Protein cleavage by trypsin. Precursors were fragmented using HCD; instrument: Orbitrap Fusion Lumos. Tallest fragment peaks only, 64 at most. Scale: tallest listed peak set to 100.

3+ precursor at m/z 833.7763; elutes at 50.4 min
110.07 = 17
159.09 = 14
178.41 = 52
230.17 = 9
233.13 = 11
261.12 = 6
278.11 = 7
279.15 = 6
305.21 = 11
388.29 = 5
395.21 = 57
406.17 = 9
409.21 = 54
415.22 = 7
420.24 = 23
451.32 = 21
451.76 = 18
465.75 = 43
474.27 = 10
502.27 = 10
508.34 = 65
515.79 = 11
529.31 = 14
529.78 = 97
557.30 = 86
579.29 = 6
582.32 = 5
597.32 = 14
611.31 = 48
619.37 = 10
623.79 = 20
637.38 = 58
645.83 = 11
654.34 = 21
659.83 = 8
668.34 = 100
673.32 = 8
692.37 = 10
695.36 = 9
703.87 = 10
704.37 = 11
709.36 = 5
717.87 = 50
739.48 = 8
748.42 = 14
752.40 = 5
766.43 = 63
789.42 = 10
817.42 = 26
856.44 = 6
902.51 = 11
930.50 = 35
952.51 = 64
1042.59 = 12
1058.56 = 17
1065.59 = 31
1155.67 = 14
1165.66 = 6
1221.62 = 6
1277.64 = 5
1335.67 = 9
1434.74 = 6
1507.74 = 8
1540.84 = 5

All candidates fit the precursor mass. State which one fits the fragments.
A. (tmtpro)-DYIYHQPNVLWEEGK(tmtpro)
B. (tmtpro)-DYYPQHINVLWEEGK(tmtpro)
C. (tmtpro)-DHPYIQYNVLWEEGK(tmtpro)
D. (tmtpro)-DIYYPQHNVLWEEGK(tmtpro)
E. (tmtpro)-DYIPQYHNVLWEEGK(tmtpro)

Answer C: (tmtpro)-DHPYIQYNVLWEEGK(tmtpro). Ion matches (b and y): 14 for A, 13 for B, 21 for C, 13 for D and 13 for E.

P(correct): 0.99
Peak annotations:
m/z 110.07: imm. H
m/z 159.09: imm. W
m/z 233.13: PY-CO internal
m/z 261.12: PY internal
m/z 278.11: YN internal
m/z 279.15: b2++
m/z 305.21: intact tag
m/z 406.17: QYN internal
m/z 409.21: b4++
m/z 420.24: b1+
m/z 451.32: y1+
m/z 465.75: b5++
m/z 502.27: PYIQ internal
m/z 508.34: y2+
m/z 529.31: a2+
m/z 529.78: b6++
m/z 557.30: b2+
m/z 611.31: b7++
m/z 619.37: y3-H2O+
m/z 637.38: y3+
m/z 659.83: b8-NH3++
m/z 668.34: b8++
m/z 709.36: b9-NH3++
m/z 717.87: b9++
m/z 748.42: y4-H2O+
m/z 766.43: y4+
m/z 789.42: a4+
m/z 817.42: b4+
m/z 902.51: a5+
m/z 930.50: b5+
m/z 952.51: y5+
m/z 1058.56: b6+
m/z 1065.59: y6+
m/z 1221.62: b7+
m/z 1335.67: b8+
m/z 1434.74: b9+